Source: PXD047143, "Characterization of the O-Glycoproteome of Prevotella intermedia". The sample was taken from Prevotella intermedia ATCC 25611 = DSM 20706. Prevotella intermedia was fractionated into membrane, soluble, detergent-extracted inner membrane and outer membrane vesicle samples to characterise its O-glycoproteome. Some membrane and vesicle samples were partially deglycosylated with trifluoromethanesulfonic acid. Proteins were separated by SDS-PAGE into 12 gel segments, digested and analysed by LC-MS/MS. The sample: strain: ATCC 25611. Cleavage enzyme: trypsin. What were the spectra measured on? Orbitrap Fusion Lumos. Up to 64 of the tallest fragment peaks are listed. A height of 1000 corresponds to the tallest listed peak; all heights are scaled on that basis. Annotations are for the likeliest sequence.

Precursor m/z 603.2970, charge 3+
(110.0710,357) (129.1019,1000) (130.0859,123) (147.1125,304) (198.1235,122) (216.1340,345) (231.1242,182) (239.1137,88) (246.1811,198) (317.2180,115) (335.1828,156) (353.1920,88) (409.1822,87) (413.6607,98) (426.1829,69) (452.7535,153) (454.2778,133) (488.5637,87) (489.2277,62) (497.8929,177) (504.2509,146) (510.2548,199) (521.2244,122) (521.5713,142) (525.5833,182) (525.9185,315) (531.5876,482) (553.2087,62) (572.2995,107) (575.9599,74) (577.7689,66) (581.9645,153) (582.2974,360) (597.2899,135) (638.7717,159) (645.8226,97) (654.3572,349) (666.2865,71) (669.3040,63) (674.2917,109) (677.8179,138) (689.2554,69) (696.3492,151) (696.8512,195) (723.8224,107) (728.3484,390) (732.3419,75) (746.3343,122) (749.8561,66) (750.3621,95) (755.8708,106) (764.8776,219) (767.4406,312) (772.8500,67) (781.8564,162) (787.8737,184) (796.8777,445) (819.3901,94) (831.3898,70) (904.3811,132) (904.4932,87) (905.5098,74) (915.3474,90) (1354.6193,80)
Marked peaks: 147.11 is y_1 | 246.18 is y_2 | 317.22 is y_3 | 454.28 is y_4 | 654.36 is y_6 | 767.44 is y_7 | 904.49 is y_8 | 452.75 is y_8++ | 728.35 is y_13++ | 796.88 is y_14++ | 531.59 is y_14+++ | 216.13 is b_2 | 353.19 is b_3 | 904.38 is b_8 | 521.22 is b_9++ | 577.77 is b_10++ | 1354.62 is b_12 | 746.33 is b_13++ | 781.86 is b_14++ | 831.39 is b_15++ | 129.10 is y_1-H2O | 130.09 is y_1-NH3 | 696.35 is y_13-CH4SO++ | 764.88 is y_14-CH4SO++ | 787.87 is y_14-H2O++ | 198.12 is b_2-H2O | 335.18 is b_3-H2O | 772.85 is b_14-H2O++ | 581.96 is parent-CH4SO+++ | 597.29 is parent-H2O+++ | 239.11 is int HT | 409.18 is int AEHA | 110.07 is imm(H) | 696.85 is y_13-CH4SO++ 13C
Best match: SKHTSM(+15.99)TDHLAEHAVK
Assignment confidence: secure
Chemical formula: C75H122N24O26S | Theoretical neutral mass: 1806.8683 Da | Cleavages seen: 9 of 15